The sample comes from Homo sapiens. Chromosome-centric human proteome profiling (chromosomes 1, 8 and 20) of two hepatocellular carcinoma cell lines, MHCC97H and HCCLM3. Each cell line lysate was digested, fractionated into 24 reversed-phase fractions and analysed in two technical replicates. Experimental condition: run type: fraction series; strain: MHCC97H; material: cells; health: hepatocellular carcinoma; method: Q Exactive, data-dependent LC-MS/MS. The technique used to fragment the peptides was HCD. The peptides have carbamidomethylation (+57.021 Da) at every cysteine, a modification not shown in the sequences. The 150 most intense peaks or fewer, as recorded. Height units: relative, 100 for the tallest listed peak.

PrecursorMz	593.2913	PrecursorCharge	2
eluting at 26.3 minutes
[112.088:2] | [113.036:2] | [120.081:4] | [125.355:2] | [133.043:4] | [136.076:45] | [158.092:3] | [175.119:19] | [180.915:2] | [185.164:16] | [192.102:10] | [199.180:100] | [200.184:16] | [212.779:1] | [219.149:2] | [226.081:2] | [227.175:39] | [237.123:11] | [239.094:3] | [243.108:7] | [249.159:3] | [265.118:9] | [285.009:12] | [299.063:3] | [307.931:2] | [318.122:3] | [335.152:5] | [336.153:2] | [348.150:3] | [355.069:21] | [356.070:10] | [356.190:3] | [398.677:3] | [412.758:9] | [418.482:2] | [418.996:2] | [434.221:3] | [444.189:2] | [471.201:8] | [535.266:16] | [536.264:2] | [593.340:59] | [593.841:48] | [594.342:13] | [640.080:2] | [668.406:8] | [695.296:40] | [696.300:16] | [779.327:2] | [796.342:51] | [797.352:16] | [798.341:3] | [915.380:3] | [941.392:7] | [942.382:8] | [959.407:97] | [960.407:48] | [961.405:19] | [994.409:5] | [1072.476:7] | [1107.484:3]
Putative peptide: LIYTCTVCR
How sure: 99%
Runners-up: none found
Formula: C50H84N14O15S2 | Calculated monoisotopic mass: 1184.5682 Da | Mass error: -0.1 ppm | Matched intensity: 69% | Bond coverage: 8 of 8 | Protein match: Zinc finger protein 706 (ZNF706, Q9Y5V0) | Precursor neutral mass: 1184.568 Da
Assignments:
ion	m/z
y1	175.119
y2	335.152
y3	434.221
y4	535.266
y5	695.296
y5(2+)	348.150
y6	796.342
y6(2+)	398.677
y7	959.407
y8	1072.476
b2	227.175
y1-17	158.092
y2-17	318.122
y6-17	779.327
y7-18	941.392
y7-17	942.382
y7-18(2+)	471.201
a2	199.180
internal YT-28	237.123
internal YT	265.118
immonium R-17	112.088
immonium C(cam)	133.043
immonium Y	136.076
a2 13C	200.184
y2 13C	336.153
y4 13C	536.264
y5 13C	696.300
y6 13C	797.352
y7 13C	960.407
y7 13C2	961.405